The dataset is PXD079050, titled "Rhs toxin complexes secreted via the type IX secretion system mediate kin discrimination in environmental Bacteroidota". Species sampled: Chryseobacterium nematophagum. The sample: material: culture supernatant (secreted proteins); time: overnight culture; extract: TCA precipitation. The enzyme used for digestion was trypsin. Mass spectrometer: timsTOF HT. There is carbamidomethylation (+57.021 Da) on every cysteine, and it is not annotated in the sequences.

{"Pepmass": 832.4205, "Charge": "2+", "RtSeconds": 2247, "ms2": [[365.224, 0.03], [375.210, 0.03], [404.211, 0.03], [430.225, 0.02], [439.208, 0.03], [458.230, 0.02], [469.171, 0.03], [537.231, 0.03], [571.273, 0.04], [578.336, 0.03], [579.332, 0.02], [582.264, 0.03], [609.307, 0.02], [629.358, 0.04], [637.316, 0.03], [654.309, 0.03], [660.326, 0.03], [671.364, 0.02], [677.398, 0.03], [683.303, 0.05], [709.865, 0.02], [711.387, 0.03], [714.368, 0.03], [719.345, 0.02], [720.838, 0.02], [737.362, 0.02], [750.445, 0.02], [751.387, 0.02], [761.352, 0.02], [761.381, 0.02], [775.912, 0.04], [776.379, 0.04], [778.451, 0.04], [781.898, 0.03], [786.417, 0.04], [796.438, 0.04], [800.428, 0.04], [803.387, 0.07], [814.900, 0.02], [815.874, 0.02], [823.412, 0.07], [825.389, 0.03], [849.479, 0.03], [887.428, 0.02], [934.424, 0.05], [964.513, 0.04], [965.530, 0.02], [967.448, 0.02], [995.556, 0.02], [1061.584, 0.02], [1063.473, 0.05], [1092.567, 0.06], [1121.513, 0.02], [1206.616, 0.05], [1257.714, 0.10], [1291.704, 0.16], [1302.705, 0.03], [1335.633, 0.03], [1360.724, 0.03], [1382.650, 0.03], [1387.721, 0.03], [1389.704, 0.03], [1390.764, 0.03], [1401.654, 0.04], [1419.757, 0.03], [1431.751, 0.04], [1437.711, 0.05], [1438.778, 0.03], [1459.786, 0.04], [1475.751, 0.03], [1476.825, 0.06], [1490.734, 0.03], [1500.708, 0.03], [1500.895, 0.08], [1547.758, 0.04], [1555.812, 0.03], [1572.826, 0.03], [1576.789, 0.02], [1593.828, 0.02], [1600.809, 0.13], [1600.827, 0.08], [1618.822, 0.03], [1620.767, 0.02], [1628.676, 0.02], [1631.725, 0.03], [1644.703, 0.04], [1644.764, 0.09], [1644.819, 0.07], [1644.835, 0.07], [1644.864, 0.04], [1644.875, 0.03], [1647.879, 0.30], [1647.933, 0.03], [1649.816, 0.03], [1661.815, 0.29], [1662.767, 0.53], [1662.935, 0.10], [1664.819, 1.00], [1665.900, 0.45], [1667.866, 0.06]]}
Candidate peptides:
1) GGETLNQDATVNVFAK (confidence 0.90)
Theoretical neutral mass: 1662.8213 Da | Error: +3.1 ppm | Cleavages seen: 8 of 15 | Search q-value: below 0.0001 | Protein: Glutamine cyclotransferase (D1632_08895, A0A3M7LBY2) | Location: 93-108
Fragment assignments:
365.224 → y3
458.230 → b5
578.336 → y5
677.398 → y6
683.303 → b7-NH3
778.451 → y7
823.412 → p-H2O^2+
849.479 → y8
964.513 → y9
1092.567 → y10
1206.616 → y11
1500.708 → b15-NH3